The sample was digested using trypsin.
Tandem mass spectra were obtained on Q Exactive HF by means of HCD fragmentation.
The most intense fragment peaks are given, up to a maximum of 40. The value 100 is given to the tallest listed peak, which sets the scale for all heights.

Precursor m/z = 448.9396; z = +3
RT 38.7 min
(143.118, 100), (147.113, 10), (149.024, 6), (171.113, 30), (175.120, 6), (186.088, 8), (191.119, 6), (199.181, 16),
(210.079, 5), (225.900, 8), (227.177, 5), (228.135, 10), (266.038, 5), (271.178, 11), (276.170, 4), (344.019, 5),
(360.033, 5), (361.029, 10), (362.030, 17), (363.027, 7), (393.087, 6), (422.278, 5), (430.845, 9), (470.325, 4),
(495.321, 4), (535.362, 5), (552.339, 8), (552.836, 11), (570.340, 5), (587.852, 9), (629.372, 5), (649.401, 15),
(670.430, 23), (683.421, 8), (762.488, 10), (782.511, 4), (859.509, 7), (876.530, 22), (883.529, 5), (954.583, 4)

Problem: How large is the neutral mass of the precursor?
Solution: The m/z less the proton mass (1.00728), all multiplied by 3, is 1343.797 Da.

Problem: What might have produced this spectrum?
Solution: GLAGGLNINLFKK (prob. 99%)

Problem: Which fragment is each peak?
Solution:
m/z 143.12: a(2)+
m/z 171.11: b(2)+
m/z 876.53: y(7)+
m/z 649.40: y(5)+
m/z 552.84: y(10)++ 13C
m/z 228.14: int LN
m/z 762.49: y(6)+
m/z 147.11: y(1)+
m/z 587.85: y(11)++
m/z 552.34: y(10)++
m/z 186.09: int AGG
m/z 859.51: y(7)-NH3+
m/z 422.28: y(3)+
m/z 535.36: y(4)+
m/z 276.17: int FK

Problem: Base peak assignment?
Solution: m/z 143.118: a(2)+, the first 2 residues (GL), charge 1+, minus CO.

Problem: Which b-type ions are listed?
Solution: b2.

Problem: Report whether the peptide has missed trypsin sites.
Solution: 1 missed, following K12.

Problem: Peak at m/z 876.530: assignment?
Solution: For m/z 876.530, the assignment is y(7)+: the last 7 residues (NINLFKK), charge 1+.